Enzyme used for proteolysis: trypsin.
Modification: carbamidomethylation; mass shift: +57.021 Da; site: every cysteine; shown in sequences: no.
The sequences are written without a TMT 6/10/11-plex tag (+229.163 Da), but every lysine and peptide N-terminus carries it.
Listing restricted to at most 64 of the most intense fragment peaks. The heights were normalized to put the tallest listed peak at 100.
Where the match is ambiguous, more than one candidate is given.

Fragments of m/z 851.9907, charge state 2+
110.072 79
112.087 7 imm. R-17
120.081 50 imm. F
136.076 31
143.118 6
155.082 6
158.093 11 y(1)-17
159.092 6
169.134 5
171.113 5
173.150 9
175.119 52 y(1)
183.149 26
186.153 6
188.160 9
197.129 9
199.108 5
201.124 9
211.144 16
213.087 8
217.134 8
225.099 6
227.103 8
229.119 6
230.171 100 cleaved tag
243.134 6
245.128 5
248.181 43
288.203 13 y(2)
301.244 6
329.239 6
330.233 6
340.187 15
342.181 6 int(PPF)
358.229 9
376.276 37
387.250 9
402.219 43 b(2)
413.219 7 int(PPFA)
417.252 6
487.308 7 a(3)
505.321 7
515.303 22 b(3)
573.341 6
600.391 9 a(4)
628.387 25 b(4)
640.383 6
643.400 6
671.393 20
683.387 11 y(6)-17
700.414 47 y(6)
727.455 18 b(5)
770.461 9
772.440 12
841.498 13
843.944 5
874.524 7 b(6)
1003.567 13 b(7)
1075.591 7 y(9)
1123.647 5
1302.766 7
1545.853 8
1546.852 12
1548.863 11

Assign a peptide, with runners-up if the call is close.
1) GDIIVFEPPFALR [0.99]

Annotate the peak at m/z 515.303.
mz=515.303; ion=b(3); description=the first 3 residues (GDI), charge 1+

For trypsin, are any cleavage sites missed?
There are none.